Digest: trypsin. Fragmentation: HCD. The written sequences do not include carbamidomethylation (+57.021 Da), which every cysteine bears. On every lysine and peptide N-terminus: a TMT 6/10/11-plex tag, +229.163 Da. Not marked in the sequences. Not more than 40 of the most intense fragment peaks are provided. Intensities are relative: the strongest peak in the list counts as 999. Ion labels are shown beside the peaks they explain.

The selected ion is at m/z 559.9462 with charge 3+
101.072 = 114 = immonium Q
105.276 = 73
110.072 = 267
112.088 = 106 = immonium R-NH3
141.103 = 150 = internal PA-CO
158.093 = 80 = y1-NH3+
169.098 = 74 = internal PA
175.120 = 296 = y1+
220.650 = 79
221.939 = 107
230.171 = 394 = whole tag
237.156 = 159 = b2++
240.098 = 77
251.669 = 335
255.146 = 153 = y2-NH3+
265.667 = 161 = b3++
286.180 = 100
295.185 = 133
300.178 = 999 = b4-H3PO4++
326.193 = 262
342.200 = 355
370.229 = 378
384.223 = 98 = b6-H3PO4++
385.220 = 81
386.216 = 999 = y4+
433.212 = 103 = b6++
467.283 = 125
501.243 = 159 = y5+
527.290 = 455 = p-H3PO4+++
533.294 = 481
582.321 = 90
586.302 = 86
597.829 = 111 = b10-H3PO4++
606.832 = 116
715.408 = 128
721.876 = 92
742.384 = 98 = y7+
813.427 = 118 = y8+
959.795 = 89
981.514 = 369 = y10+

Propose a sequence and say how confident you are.
SRGS(ph)PAAQLDGGPR
Confidence: almost certain, 99%
Alternative assignments: none

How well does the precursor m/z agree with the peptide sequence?
The error is -1.8 ppm, given a calculated m/z of 559.9472.

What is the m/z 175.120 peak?
mz=175.120; ion=y1+; description=the last residue (R), charge 1+

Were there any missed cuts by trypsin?
1 (after R2).

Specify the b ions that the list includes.
b2, b3 and b6.